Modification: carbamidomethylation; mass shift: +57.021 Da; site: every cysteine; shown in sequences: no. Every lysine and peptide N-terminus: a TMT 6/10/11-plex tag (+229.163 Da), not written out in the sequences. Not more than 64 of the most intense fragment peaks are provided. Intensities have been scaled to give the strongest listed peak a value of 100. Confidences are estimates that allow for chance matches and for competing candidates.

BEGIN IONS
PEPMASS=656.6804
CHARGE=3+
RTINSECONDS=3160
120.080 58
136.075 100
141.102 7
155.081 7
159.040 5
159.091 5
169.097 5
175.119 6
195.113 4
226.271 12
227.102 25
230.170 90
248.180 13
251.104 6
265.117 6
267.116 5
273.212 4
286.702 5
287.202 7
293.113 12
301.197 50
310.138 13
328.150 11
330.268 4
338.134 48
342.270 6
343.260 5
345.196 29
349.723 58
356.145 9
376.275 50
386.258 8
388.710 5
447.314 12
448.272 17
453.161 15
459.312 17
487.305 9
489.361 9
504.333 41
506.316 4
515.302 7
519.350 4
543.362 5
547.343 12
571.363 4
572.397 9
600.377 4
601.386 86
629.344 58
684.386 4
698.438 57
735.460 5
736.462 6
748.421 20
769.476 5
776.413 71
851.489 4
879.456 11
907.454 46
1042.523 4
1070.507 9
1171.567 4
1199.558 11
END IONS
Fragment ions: y1+ = 376.28; y2+ = 447.31; y3+ = 504.33; y4+ = 601.39; y4++ = 301.20; y5+ = 698.44; y5++ = 349.72; y6+ = 769.48; b1+ = 345.20; b3+ = 515.30; b4+ = 629.34; b5+ = 776.41; b6+ = 907.45; b7+ = 1070.51; b8+ = 1199.56; a3+ = 487.31; a5+ = 748.42; a6+ = 879.46; a7+ = 1042.52; a8+ = 1171.57; internal AP-CO = 141.10; internal PG = 155.08; internal AP = 169.10; internal PP = 195.11; internal YE-CO = 265.12; internal YE = 293.11; Imm-F = 120.08; Imm-Y = 136.08; whole tag = 230.17
Proposed peptide: N(+0.98)GLNFMYEAPPGAK, probability 0.99
Formula: C84[13C]8H140N18[15N]2O25S
Error: -1.8 ppm
Intensity explained: 74%
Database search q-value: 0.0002
Observed mass: 1967.019 Da

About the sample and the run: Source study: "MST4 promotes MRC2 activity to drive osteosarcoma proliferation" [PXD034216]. Source species: Homo sapiens. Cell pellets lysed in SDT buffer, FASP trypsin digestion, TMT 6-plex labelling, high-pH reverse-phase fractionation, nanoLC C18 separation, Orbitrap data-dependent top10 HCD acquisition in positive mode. Experimental condition: strain: SaOS-2; material: osteosarcoma cells; tmt mix: MST4 overexpression and empty vector control, three replicates each. The proteins underwent trypsin digestion. Precursors were fragmented using HCD; instrument: Orbitrap Fusion.